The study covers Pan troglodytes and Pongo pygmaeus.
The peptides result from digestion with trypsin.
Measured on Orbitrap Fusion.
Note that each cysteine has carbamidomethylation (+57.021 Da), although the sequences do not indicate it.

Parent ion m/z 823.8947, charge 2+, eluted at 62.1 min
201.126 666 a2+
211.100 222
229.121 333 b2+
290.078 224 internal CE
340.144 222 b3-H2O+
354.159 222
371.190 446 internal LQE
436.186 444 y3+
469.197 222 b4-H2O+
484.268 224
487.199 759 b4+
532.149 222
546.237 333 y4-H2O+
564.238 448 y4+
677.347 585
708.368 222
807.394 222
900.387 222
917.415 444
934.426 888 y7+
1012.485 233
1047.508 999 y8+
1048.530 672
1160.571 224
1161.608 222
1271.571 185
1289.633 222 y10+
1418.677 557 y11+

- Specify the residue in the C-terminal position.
  K, that is, lysine.

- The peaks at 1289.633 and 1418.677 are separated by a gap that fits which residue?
  Gap of 129.044 observed, consistent with residue mass 129.043 for glutamate (E).

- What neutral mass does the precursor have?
  1645.775 Da, from (m/z − 1.00728) × 2.

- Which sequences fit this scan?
  EVEELLQEIQCEK (confident, 99%)

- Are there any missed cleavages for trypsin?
  No, none.

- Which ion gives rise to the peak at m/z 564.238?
  The signal at m/z 564.238 corresponds to y4+, namely the last 4 residues (QCEK), charge 1+.

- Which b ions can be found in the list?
  b2 and b4.